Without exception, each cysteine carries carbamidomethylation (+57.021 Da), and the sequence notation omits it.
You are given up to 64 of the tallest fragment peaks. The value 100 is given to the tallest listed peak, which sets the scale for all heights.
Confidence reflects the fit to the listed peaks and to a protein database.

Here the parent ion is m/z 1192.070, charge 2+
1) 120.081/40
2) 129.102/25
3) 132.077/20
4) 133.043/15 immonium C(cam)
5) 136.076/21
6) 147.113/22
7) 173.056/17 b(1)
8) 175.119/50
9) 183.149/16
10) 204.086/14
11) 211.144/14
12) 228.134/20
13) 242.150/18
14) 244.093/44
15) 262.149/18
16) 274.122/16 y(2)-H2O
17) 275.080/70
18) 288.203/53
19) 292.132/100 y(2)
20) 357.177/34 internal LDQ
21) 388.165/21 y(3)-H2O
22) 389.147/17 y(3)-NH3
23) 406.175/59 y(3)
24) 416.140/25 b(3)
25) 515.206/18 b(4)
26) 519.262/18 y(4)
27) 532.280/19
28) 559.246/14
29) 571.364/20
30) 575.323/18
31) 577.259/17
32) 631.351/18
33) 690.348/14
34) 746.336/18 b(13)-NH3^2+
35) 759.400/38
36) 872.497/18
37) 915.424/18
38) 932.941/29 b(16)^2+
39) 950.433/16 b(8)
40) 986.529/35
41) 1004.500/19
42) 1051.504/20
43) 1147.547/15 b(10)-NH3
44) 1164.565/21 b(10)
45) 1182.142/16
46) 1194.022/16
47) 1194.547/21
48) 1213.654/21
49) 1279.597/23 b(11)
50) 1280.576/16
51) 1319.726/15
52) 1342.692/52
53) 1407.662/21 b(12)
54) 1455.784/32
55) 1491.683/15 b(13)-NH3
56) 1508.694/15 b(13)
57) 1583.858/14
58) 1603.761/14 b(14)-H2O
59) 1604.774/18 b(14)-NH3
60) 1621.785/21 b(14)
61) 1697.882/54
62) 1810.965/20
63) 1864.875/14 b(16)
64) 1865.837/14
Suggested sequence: (carb)-EENVGLHQTLDQTLNELNCI
Conf.: 0.85
Also possible: none of these 0.15
PTMs: carbamylation on the N-terminus
Monoisotopic mass: 2382.1122 Da
Explained intensity: 37%
Species: Homo sapiens
Observed mass: 2382.125 Da
Residues whose order the peaks leave open: E2-N3, G5-Q8, T9-L10, N15-E16, C19-I20

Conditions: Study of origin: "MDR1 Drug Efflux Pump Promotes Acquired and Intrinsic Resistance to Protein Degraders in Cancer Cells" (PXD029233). Derived from Homo sapiens. Recorded for this sample: strain: SUM159; material: cancer cells; resistance: MZ1-resistant; extract: total proteome. The proteins underwent trypsin digestion. The spectra were recorded with HCD fragmentation.